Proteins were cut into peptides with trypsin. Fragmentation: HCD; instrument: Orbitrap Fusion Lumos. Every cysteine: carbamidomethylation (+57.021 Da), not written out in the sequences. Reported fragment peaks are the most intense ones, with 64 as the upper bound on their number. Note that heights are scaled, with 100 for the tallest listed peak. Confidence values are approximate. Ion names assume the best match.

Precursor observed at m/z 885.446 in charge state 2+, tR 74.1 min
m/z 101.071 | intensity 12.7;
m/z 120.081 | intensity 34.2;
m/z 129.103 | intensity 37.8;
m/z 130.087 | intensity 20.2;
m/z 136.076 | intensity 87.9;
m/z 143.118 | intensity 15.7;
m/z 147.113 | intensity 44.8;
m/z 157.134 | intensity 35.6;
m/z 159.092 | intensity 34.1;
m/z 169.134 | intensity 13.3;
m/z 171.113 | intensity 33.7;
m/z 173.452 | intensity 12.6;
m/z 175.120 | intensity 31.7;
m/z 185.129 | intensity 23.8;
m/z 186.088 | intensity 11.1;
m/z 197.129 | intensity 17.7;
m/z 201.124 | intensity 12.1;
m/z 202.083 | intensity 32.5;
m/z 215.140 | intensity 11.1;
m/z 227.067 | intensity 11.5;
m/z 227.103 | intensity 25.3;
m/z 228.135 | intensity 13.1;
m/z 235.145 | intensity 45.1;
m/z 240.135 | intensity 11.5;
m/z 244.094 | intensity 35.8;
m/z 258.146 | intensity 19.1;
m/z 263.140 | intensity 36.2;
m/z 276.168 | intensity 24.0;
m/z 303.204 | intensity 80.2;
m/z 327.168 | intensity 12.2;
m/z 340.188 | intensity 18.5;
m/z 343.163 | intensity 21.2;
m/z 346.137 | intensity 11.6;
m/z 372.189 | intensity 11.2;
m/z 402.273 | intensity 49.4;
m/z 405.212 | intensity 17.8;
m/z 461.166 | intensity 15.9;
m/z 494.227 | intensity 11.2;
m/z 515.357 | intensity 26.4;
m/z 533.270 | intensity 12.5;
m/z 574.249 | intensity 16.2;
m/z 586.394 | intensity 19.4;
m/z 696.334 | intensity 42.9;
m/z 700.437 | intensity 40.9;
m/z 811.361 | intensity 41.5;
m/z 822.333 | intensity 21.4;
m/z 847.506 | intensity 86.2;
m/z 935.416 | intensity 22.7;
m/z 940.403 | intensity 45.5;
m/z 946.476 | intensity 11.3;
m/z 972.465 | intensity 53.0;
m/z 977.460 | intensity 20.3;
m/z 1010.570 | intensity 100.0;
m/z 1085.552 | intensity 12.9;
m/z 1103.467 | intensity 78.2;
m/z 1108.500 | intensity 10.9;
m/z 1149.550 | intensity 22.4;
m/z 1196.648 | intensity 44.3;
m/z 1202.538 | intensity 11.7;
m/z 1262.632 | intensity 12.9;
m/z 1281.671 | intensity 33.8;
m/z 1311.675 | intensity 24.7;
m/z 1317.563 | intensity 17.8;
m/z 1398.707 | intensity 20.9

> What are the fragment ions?
120.081 -> imm. F, 129.103 -> y1-H2O, 130.087 -> y1-NH3, 136.076 -> imm. Y, 143.118 -> a2, 147.113 -> y1, 157.134 -> AL-CO internal, 159.092 -> imm. W, 171.113 -> b2, 185.129 -> AL internal, 186.088 -> NA internal, 202.083 -> SN internal, 240.135 -> b3-H2O, 258.146 -> b3, 303.204 -> y3, 346.137 -> GSNS internal, 372.189 -> b4, 402.273 -> y4, 515.357 -> y5, 574.249 -> b6, 586.394 -> y6, 700.437 -> y7, 847.506 -> y8, 1010.570 -> y9, 1196.648 -> y10, 1311.675 -> y11, 1398.707 -> y12

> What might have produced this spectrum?
IGSNSDWYFNALVGVK
How sure: 0.99

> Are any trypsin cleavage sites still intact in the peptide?
There are none.